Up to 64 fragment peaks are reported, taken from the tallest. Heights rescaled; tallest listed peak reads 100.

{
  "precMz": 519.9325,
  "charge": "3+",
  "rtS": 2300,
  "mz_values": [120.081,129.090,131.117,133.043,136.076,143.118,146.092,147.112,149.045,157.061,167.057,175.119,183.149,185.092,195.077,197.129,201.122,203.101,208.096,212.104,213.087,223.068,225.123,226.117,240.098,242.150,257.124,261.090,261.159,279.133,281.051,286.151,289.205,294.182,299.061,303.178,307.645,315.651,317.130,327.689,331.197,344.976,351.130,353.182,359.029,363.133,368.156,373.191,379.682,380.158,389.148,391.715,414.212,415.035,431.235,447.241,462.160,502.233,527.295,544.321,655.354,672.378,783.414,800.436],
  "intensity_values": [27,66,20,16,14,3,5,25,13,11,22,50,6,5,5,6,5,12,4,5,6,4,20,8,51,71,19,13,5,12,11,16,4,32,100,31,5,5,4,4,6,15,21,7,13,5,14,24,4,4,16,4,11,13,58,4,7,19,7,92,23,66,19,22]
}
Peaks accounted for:
- y1, 175.119
- y2, 303.178
- y3, 431.235
- y4, 544.321
- y5, 672.378
- y6, 800.436
- b2, 242.150
- b3, 373.191
- b4, 502.233
- y2-17, 286.151
- y3-17, 414.212
- y4-17, 527.295
- y5-17, 655.354
- y6-17, 783.414
- b2-17, 225.123
- QQ internal, 257.124
- ME internal, 261.090
- QME internal, 389.148
Putative peptide: LQMEQQQQLQQR
Certainty: 99%
Share of listed intensity explained: 48%
Bonds covered: 9 of 11
Source protein: Mitochondrial import receptor subunit TOM22 homolog (Tomm22, Q9CPQ3)
Protein's organism: Mus musculus
Neutral mass: 1556.776 Da

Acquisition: The sample was sourced from Mus musculus. Experimental condition: material: neural stem cell line from fetal forebrain. The peptides come from proteins digested with trypsin. These spectra were measured on Q Exactive.